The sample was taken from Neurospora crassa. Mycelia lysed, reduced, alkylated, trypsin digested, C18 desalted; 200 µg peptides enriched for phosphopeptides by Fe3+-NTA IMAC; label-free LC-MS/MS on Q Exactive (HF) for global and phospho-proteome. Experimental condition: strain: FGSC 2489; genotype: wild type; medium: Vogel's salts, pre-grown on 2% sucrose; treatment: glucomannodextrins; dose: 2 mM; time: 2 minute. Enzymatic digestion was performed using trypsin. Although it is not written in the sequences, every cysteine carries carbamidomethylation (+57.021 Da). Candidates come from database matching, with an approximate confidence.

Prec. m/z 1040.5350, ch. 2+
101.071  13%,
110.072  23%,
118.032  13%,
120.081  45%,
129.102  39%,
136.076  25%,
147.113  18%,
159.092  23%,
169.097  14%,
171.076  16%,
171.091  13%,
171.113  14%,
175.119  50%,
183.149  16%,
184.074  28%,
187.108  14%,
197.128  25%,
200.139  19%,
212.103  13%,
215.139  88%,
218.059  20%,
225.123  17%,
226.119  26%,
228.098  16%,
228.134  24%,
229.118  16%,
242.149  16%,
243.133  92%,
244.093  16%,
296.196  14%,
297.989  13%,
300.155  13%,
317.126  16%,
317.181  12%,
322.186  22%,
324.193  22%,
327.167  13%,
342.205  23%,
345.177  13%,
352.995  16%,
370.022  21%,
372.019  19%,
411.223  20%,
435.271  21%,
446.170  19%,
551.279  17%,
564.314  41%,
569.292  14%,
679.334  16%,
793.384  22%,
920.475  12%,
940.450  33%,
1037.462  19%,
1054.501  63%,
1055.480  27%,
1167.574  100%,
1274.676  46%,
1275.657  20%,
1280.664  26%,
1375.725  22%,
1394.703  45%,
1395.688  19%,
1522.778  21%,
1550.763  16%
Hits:
- ELVSTGVNILNFNDEIFR [0.99]
Calculated mass: 2079.0637 Da
Share of listed intensity explained: 54%
Bond coverage: 13 of 17
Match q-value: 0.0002
Protein: C3H1-type domain-containing protein (NCU03486, V5IP63)
Protein positions: 257-274
Precursor neutral mass: 2079.055 Da
Fragment annotation:
| m/z | ion |
|---|---|
| 175.119 | y(1) |
| 322.186 | y(2) |
| 435.271 | y(3) |
| 564.314 | y(4) |
| 679.334 | y(5) |
| 793.384 | y(6) |
| 940.450 | y(7) |
| 1054.501 | y(8) |
| 1167.574 | y(9) |
| 1280.664 | y(10) |
| 1394.703 | y(11) |
| 243.133 | b(2) |
| 342.205 | b(3) |
| 1037.462 | y(8)-NH3 |
| 225.123 | b(2)-H2O |
| 324.193 | b(3)-H2O |
| 411.223 | b(4)-H2O |
| 569.292 | b(6)-H2O |
| 215.139 | a(2) |
| 169.097 | internal VS-H2O |
| 187.108 | internal VS |
| 200.139 | internal NI-CO |
| 228.134 | internal NI |
| 345.177 | internal VSTG |
| 120.081 | F immonium |